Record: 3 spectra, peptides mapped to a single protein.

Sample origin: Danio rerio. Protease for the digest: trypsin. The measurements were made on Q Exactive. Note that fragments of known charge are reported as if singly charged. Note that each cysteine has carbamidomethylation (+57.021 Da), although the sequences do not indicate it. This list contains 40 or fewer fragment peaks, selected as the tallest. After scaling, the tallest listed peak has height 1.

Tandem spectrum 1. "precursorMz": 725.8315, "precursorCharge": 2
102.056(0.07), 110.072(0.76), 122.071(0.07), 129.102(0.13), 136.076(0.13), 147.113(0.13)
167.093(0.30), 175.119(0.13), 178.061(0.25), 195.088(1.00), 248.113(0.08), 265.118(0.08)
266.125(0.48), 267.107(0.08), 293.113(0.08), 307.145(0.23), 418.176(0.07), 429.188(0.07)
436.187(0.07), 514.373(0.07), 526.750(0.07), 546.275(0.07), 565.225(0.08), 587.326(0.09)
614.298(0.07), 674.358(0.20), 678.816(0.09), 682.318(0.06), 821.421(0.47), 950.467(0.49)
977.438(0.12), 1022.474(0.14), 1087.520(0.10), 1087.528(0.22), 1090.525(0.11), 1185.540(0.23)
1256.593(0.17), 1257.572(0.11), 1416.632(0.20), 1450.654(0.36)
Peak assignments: {"147.113": "y1 +K", "307.145": "y2 +C", "436.187": "y3 +E", "565.225": "y4 +E", "1022.474": "y9", "1185.540": "y10 +Y", "1256.593": "y11 +A", "195.088": "b2 +GH", "266.125": "b3 +A", "429.188": "b4 +Y", "129.102": "y1-H2O", "418.176": "y3-H2O", "248.113": "b3-H2O", "167.093": "a2", "1450.654": "precursor", "102.056": "imm E", "110.072": "imm H", "136.076": "imm Y"}
Likeliest peptide: GHAYSVTAVEECK
Match confidence: very high, 99%

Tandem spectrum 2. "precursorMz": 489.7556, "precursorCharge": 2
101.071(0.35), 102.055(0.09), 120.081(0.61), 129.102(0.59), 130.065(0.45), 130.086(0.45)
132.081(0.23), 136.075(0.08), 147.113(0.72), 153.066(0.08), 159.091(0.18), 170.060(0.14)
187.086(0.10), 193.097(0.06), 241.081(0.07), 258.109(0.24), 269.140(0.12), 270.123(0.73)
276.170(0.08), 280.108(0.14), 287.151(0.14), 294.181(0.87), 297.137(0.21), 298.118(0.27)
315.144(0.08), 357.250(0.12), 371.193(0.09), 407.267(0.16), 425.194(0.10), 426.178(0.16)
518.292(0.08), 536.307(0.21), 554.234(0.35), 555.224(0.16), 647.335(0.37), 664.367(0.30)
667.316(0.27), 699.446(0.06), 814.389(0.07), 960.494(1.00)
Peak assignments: {"147.113": "y1 +K", "294.181": "y2 +F", "407.267": "y3 +I", "536.307": "y4 +E", "664.367": "y5 +Q", "315.144": "b2 +QW", "129.102": "y1-H2O", "130.086": "y1-NH3", "276.170": "y2-H2O", "518.292": "y4-H2O", "647.335": "y5-NH3", "297.137": "b2-H2O", "298.118": "b2-NH3", "425.194": "b3-H2O", "426.178": "b3-NH3", "554.234": "b4-H2O", "555.224": "b4-NH3", "667.316": "b5-H2O", "814.389": "b6-H2O", "101.071": "a1", "287.151": "a2", "258.109": "internal QE", "371.193": "internal QEI", "102.055": "imm E", "120.081": "imm F", "159.091": "imm W"}
Likeliest peptide: QWQEIFK
Match confidence: very high, 99%

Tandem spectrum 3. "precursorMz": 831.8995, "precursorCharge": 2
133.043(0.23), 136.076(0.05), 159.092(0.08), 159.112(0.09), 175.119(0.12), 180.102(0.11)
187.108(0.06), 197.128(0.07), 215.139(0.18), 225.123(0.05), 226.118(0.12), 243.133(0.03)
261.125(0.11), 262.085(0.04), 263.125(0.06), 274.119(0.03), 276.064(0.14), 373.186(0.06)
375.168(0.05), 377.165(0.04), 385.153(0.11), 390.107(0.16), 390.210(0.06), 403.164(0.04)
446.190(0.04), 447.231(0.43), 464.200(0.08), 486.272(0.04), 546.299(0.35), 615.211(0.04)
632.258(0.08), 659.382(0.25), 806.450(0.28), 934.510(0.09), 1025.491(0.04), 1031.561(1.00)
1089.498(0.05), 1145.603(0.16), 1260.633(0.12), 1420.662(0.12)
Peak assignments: {"175.119": "y1 +R", "390.210": "y4 +GAS", "447.231": "y5 +G", "546.299": "y6 +V", "659.382": "y7 +I", "806.450": "y8 +F", "934.510": "y9 +Q", "1031.561": "y10 +P", "1145.603": "y11 +N", "1260.633": "y12 +D", "1420.662": "y13 +C", "243.133": "b2 +EI", "403.164": "b3 +C", "373.186": "y4-NH3", "225.123": "b2-H2O", "385.153": "b3-H2O", "615.211": "b5-NH3", "215.139": "a2", "375.168": "a3", "226.118": "internal PQ", "276.064": "internal CD", "390.107": "internal CDN", "486.272": "internal PQFI", "133.043": "imm C(cam)"}
Likeliest peptide: EICDNPQFIVGGASR
Match confidence: very high, 99%

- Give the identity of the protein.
  Calpain-3 (capn3a, A0A8M6Z1H5).

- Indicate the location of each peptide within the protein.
  EICDNPQFIVGGASR (85-99), GHAYSVTAVEECK (266-278), QWQEIFK (630-636).

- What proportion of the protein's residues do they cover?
  35 of its 733 residues (5%).